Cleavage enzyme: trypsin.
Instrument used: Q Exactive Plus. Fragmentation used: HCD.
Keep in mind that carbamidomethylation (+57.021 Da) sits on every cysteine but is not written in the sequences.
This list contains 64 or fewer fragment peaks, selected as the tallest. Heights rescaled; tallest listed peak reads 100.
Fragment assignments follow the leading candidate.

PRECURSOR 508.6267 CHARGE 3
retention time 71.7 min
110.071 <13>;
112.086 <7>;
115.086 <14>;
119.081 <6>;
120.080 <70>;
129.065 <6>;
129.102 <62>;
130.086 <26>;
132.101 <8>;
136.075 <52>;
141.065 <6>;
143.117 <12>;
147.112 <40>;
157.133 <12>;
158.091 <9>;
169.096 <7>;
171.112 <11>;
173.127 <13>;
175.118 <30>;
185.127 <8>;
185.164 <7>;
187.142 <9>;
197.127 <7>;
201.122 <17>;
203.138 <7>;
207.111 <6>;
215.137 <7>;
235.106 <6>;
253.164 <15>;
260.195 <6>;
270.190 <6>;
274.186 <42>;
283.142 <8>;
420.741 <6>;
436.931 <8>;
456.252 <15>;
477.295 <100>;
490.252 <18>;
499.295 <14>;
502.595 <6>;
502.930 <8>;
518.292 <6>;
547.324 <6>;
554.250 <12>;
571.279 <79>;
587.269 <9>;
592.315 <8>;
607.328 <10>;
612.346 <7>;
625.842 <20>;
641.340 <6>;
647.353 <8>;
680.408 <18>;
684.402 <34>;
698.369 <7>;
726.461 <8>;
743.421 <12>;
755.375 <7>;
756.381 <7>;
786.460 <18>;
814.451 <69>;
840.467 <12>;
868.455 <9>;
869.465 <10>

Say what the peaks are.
[(175.118, "y1 +R"), (274.186, "y2 +V"), (684.402, "y6"), (477.295, "y8++ +IR"), (592.315, "y10++ +DN(deam)"), (456.252, "b4"), (571.279, "b5 +N(deam)"), (840.467, "b7 +IR"), (420.741, "b7++"), (625.842, "b11++"), (158.091, "y1-NH3"), (554.250, "b5-NH3"), (112.086, "imm(R-NH3)")]

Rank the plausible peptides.
1. RALDN(deam)IRPALEVR | 99%

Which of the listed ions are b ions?
b4, b5, b7 and b11.

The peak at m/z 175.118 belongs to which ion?
m/z: 175.118 | Ion: y1 | Description: the last residue (R), charge 1+

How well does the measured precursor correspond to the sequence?
The computed m/z is 508.6266; the error is therefore +0.2 ppm.

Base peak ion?
Assignment for m/z 477.295: y8++, i.e. the last 8 residues (IRPALEVR), charge 2+.